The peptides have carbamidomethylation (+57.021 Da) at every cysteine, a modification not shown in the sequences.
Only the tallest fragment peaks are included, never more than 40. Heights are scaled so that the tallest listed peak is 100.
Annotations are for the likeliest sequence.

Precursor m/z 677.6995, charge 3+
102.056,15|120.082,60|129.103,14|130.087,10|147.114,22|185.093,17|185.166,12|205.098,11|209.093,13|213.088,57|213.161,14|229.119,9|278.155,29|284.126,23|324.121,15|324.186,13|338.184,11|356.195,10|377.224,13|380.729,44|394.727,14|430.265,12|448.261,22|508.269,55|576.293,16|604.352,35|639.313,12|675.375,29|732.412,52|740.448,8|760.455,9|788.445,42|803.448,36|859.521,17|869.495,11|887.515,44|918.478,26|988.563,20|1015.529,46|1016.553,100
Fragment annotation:
147.114: y(1) +K
278.155: y(2) +M
377.224: y(3) +V
448.261: y(4) +A
604.352: y(6) +GV
732.412: y(8) +GA
803.448: y(9) +A
918.478: y(10) +D
1015.529: y(11) +P
508.269: y(11) 2+
205.098: b(2) +FG
576.293: b(5) +SQR
338.184: b(6) 2+ +V
788.445: b(7) +L
394.727: b(7) 2+
887.515: b(8) +V
1016.553: b(9) +E
129.103: y(1)-H2O
130.087: y(1)-NH3
760.455: a(7)
859.521: a(8)
988.563: a(9)
185.093: internal-PD-CO
185.166: internal-VL-CO
213.088: internal-PD
213.161: internal-VL
229.119: internal-VE
284.126: internal-PDA
102.056: imm. E
120.082: imm. F
First choice: FGSQRVLVEPDAGAGVAVMK (near certain)
Mods: none
Precursor error: +7.3 ppm
Explained intensity: 83%
Bonds covered: 14 of 19
From protein: Enoyl-CoA delta isomerase 1, mitochondrial (ECI1, P42126)
Organism: Homo sapiens
Precursor neutral mass: 2030.077 Da
Residues whose order the peaks leave open: F1-G2, S3-R5, G13-A14, G15-V16

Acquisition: Biological source: Homo sapiens. The enzyme used for digestion was trypsin. Fragmented by HCD.